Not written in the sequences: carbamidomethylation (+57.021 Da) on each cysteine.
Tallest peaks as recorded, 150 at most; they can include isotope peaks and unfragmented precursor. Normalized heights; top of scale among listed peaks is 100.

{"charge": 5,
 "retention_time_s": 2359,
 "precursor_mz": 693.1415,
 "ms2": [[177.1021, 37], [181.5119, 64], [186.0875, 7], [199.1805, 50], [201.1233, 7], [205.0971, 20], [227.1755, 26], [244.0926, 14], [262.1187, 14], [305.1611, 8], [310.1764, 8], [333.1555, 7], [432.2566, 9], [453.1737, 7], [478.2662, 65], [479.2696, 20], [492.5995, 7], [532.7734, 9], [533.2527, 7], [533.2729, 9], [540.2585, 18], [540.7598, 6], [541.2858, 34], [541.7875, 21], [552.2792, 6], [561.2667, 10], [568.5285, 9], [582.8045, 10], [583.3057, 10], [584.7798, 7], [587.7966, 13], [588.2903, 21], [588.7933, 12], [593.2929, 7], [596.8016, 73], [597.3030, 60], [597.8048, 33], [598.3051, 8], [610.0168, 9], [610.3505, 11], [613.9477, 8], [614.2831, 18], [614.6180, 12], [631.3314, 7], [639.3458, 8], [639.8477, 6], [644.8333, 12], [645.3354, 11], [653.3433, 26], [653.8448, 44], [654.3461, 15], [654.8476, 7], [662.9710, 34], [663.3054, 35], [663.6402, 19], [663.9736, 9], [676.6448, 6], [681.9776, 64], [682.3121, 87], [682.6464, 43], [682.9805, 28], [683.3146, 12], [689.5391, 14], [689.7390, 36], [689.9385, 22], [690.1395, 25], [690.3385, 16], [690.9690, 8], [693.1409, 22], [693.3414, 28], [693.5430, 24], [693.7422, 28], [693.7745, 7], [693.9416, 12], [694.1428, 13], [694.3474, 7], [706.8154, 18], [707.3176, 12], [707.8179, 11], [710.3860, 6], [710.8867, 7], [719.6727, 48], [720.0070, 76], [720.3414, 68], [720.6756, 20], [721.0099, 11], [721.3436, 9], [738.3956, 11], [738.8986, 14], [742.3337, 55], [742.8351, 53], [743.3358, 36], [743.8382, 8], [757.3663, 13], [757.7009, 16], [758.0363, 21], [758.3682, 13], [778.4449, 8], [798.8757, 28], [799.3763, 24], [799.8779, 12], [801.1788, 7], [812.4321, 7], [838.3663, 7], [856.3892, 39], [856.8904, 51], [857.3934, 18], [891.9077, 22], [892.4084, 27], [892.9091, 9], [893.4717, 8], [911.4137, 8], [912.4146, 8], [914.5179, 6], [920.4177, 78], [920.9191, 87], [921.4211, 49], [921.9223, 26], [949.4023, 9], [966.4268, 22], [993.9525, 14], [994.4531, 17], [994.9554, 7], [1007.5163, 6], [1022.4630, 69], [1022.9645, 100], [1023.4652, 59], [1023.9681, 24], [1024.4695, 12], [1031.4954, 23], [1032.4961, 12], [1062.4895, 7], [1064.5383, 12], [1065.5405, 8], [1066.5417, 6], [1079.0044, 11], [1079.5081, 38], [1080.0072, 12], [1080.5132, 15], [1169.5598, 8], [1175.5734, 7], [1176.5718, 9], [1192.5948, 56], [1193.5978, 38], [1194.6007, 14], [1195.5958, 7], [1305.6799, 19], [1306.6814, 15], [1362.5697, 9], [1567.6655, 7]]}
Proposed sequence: ILSIHDVDNGQILGFGADLAEDHPGFHDPAYK
Certainty: 99%
Mods: none; Formula: C156H229N41O49; Theoretical neutral mass: 3460.6688 Da; Precursor mass error: +0.7 ppm; Intensity explained: 81%; Taxon: Chlamydomonas reinhardtii
Ion assignments: 310.1764 y2 +YK, 478.2662 y4 +PA, 593.2929 y5 +D, 1031.4954 y9, 584.7798 y10^2 +H, 706.8154 y12^2 +ED, 742.3337 y13^2 +A, 798.8757 y14^2 +L, 856.3892 y15^2 +D, 891.9077 y16^2 +A, 920.4177 y17^2 +G, 613.9477 y17^3, 993.9525 y18^2 +F, 662.9710 y18^3, 1022.4630 y19^2 +G, 681.9776 y19^3, 1079.0044 y20^2 +L, 719.6727 y20^3, 757.3663 y21^3 +I, 227.1755 b2 +IL, 778.4449 b7, 893.4717 b8 +D, 1007.5163 b9 +N, 1064.5383 b10 +G, 532.7734 b10^2, 1192.5948 b11 +Q, 596.8016 b11^2, 1305.6799 b12 +I, 653.3433 b12^2, 738.3956 b14^2 +LG, 911.4137 y17-18^2, 1175.5734 b11-17, 587.7966 b11-18^2, 588.2903 b11-17^2, 644.8333 b12-17^2, 199.1805 a2, 689.5391 prec-18^5, 689.7390 prec-17^5, 693.1409 prec^5, 177.1021 int. GF-28, 186.0875 int. GQ, 201.1233 int. LS, 205.0971 int. GF, 244.0926 int. GAD, 262.1187 int. GFG, 333.1555 int. GFGA, 453.1737 int. AEDH, 479.2696 y4 13C, 533.2729 b10^2 13C, 588.7933 b11-17^2 13C, 597.3030 b11^2 13C, 597.8048 b11^2 13C2, 598.3051 b11^2 13C3, 645.3354 b12-17^2 13C, 663.3054 y18^3 13C, 663.6402 y18^3 13C2, 663.9736 y18^3 13C3, 682.3121 y19^3 13C, 682.6464 y19^3 13C2, 682.9805 y19^3 13C3, 689.9385 prec-17^5 13C, 690.1395 prec-17^5 13C2, 690.3385 prec-17^5 13C3, 693.3414 prec^5 13C, 693.5430 prec^5 13C2, 693.7422 prec^5 13C3, 707.3176 y12^2 13C, 707.8179 y12^2 13C2, 720.0070 y20^3 13C, 720.3414 y20^3 13C2, 720.6756 y20^3 13C3, 738.8986 b14^2 13C, 742.8351 y13^2 13C, 743.3358 y13^2 13C2, 743.8382 y13^2 13C3, 757.7009 y21^3 13C, 758.0363 y21^3 13C2, 758.3682 y21^3 13C3, 799.3763 y14^2 13C, 799.8779 y14^2 13C2, 856.8904 y15^2 13C, 857.3934 y15^2 13C2, 892.4084 y16^2 13C, 892.9091 y16^2 13C2, 920.9191 y17^2 13C, 921.4211 y17^2 13C2, 921.9223 y17^2 13C3, 994.4531 y18^2 13C, 994.9554 y18^2 13C2, 1022.9645 y19^2 13C, 1023.4652 y19^2 13C2, 1023.9681 y19^2 13C3, 1032.4961 y9 13C, 1065.5405 b10 13C, 1066.5417 b10 13C2, 1176.5718 b11-17 13C, 1193.5978 b11 13C, 1194.6007 b11 13C2, 1195.5958 b11 13C3, 1306.6814 b12 13C

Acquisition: The analysed material came from Chlamydomonas reinhardtii. Deciliated cilia cross-linked in situ with 1 mM DSSO, acetone precipitated, reduced, alkylated, digested with trypsin/LysC, C18 desalted, fractionated by Superdex 30 size exclusion chromatography; Orbitrap Eclipse LC-MS with FAIMS at several compensation voltages. Recorded for this sample: strain: CC-4422 (dhc1b-3, mt+); genotype: dhc1b-3 temperature-sensitive dynein-2 heavy chain mutant; material: cilia; treatment: 34 °C for 10 hours, in situ DSSO cross-linking; medium: Tris-acetate-phosphate (TAP); extract: DSSO cross-linked peptides, size exclusion chromatography fraction; fraction: SEC A4. Protein digestion was performed with trypsin. The peptides were measured on Orbitrap Eclipse.